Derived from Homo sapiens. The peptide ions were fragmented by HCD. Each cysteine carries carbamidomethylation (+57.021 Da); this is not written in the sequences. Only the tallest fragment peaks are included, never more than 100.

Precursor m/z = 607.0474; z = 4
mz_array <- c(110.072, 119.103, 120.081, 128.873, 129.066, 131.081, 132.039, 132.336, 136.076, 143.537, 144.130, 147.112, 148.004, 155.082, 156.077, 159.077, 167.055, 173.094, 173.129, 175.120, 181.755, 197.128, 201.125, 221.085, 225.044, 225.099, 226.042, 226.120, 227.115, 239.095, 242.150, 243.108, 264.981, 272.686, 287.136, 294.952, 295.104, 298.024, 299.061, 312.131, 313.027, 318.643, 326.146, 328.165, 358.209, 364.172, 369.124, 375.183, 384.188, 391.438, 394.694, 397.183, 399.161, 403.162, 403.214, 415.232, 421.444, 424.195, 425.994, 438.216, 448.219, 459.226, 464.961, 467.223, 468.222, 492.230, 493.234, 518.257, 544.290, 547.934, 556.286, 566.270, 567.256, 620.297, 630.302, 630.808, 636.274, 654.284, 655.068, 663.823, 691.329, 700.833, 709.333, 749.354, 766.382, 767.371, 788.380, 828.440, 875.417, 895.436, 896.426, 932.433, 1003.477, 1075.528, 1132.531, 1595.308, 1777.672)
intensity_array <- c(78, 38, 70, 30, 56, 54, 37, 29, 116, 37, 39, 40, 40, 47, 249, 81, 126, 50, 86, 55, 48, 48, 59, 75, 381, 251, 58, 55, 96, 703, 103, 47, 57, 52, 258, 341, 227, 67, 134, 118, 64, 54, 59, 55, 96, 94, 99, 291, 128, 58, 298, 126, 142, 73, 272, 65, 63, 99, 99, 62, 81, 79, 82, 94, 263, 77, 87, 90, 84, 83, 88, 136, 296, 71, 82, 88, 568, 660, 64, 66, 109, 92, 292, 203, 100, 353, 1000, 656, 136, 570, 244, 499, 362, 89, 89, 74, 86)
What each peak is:
156.077	y(1) +H
227.115	y(2) +A
364.172	y(3) +H
492.230	y(4) +Q
620.297	y(5) +Q
691.329	y(6) +A
788.380	y(7) +P
394.694	y(7)++
875.417	y(8) +S
438.216	y(8)++
932.433	y(9) +G
1003.477	y(10) +A
566.270	y(12)++ +GA
630.302	y(14)++ +GA
709.333	y(16)++ +GT
225.099	b(2) +SH
312.131	b(3) +S
399.161	b(4) +S
567.256	b(6) +PA
654.284	b(7) +S
767.371	b(8) +L
384.188	b(8)++
895.436	b(9) +Q
448.219	b(9)++
493.234	y(10)-H2O++
636.274	b(7)-H2O
318.643	b(7)-H2O++
749.354	b(8)-H2O
375.183	b(8)-H2O++
129.066	int(GA)
131.081	int(AS-CO)
159.077	int(AS)
173.129	int(SL-CO)
201.125	int(SL)
242.150	int(LQ)
287.136	int(GTGA)
328.165	int(AQQ)
110.072	immonium H
630.808	y(14)++ iso1
Proposed peptides:
* SHSSPASLQLGTGAGAAGSPAQQHAH [99%]
Monoisotopic mass: 2424.1530 Da
Precursor error: +3.1 ppm
Matched intensity: 55%
Cleavages seen: 20 of 25
Protein: WW domain-containing transcription regulator protein 1 (WWTR1, Q9GZV5)
Protein positions: 87-112
Precursor neutral mass: 2424.160 Da
Stretches of unproven order: S1-H2, P5-A6, G11-T12, G13-A14, G15-A16